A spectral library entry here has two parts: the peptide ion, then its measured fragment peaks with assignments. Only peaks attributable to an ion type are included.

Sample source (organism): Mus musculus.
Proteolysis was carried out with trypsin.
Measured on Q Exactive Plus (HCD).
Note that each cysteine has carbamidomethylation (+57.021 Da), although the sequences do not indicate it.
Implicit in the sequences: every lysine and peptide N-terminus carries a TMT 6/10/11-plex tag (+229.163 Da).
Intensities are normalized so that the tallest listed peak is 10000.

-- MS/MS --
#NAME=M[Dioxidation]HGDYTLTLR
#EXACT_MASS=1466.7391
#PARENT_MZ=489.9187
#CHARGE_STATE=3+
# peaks
- (110.071,5157) [Imm-H]
- (112.087,178) [Imm-R-NH3]
- (136.075,6813) [Imm-Y]
- (158.092,1050) [y1-NH3]
- (173.055,200) [int GD]
- (175.118,4646) [y1]
- (187.143,2523) [int TL-CO]
- (195.087,135) [int HG]
- (197.128,186) [int TL-H2O]
- (215.138,1264) [int TL]
- (230.169,3368) [whole tag]
- (237.122,151) [int YT-CO]
- (265.117,183) [int YT]
- (265.632,8088) [b2^2]
- (271.175,1343) [y2-NH3]
- (288.202,853) [y2]
- (294.143,2651) [b3^2]
- (298.175,339) [int TLT-H2O]
- (310.113,426) [int HGD]
- (316.186,370) [int TLT]
- (342.650,145) [b4-H2O^2]
- (351.656,10000) [b4^2]
- (365.204,839) [a1]
- (372.222,747) [y3-NH3]
- (389.249,3425) [y3]
- (393.199,4562) [b1]
- (433.187,876) [b5^2]
- (474.706,1105) [b6-H2O^2]
- (483.713,211) [b6^2]
- (485.305,135) [y4-NH3]
- (502.261,710) [a2]
- (502.333,3409) [y4]
- (530.256,969) [b2]
- (585.371,381) [y5-H2O]
- (587.278,467) [b3]
- (603.380,3544) [y5]
- (702.305,3171) [b4]
- (748.432,201) [y6-H2O]
- (766.442,1917) [y6]
- (865.364,367) [b5]
- (881.464,564) [y7]
- (938.488,816) [y8]
- (948.403,162) [b6-H2O]
Probability correct: 0.90